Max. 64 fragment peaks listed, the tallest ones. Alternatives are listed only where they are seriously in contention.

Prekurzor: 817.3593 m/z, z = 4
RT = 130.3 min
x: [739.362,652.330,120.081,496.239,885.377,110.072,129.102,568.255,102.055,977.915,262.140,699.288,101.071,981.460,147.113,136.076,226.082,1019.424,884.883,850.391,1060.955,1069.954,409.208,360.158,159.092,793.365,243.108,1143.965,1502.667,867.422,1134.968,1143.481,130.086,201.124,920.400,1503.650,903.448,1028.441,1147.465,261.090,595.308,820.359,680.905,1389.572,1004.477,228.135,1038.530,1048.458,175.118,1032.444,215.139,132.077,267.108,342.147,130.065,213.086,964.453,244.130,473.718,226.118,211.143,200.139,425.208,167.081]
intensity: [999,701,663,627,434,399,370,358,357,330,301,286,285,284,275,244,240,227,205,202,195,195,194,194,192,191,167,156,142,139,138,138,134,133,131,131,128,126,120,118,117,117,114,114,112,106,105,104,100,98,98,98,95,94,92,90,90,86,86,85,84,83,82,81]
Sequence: (+27.99)-MTVAHMWFDNQIHEADTTENQSGVSFDK
Confidence: likely
Measured neutral mass: 3265.408 Da
Identified fragments: 101.071 = imm Q, 102.055 = imm E, 110.072 = imm H, 120.081 = imm F, 129.102 = y1-H2O, 130.086 = y1-NH3, 147.113 = y1, 159.092 = imm W, 201.124 = internal-TV, 243.108 = internal-NQ, 244.130 = y2-H2O, 261.090 = b2, 262.140 = y2, 267.108 = internal-HE, 342.147 = b3-H2O, 360.158 = b3, 409.208 = y3, 425.208 = y8-H2O^2, 496.239 = y4, 568.255 = b5, 595.308 = y5, 652.330 = y6, 699.288 = b6, 739.362 = y7, 820.359 = b13^2, 850.391 = y8-NH3, 867.422 = y8, 884.883 = b14^2, 885.377 = b7, 920.400 = b15^2, 977.915 = b16^2, 981.460 = y9, 1019.424 = b17-H2O^2, 1028.441 = b17^2, 1032.444 = b8, 1069.954 = b18-H2O^2, 1134.968 = b19-NH3^2, 1143.481 = b19^2, 1147.465 = b9, 1389.572 = b11, 1502.667 = b12

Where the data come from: The sample comes from Mus musculus. Recorded for this sample: genotype: wild type; material: kidney; extract: integral membrane fraction (carbonate-extracted); time: adult. Peptides were produced with trypsin as the protease.